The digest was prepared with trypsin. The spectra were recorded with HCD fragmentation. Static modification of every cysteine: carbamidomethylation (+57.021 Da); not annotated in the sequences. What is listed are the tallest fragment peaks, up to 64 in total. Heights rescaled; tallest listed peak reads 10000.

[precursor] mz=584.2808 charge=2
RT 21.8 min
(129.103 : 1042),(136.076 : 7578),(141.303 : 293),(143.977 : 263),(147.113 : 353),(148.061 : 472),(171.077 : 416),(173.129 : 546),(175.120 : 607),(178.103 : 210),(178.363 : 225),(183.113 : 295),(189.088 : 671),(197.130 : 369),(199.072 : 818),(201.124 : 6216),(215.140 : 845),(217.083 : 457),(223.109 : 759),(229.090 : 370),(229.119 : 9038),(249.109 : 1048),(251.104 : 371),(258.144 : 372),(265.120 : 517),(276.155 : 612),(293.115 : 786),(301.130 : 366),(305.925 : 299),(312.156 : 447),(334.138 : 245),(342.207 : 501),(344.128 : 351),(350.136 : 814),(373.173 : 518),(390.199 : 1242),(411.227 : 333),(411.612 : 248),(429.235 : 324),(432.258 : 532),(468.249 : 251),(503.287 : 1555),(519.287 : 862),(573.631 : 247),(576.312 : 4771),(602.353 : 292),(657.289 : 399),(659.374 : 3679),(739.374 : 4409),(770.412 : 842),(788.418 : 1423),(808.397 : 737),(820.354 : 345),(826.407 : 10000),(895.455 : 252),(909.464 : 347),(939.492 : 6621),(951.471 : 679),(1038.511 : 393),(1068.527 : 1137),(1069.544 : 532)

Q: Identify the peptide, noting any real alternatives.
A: ESYEGVLNEK (0.99)

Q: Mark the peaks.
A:
- y_1, 147.113
- y_2, 276.155
- y_3, 390.199
- y_4, 503.287
- y_5, 602.353
- y_6, 659.374
- y_7, 788.418
- y_8, 951.471
- y_9, 1038.511
- b_2, 217.083
- y_1-H2O, 129.103
- y_2-H2O, 258.144
- y_3-NH3, 373.173
- y_7-H2O, 770.412
- b_2-H2O, 199.072
- a_2, 189.088
- internal-YEG, 350.136
- Imm-Y, 136.076
Likely also present: VEISYGSGTVR (2+, m/z 584.31): y_1 175.120, b_2 229.119, b_4 429.235, y_4 432.258, y_5 519.287, y_6 576.312, y_7 739.374, y_8 826.407, y_9 939.492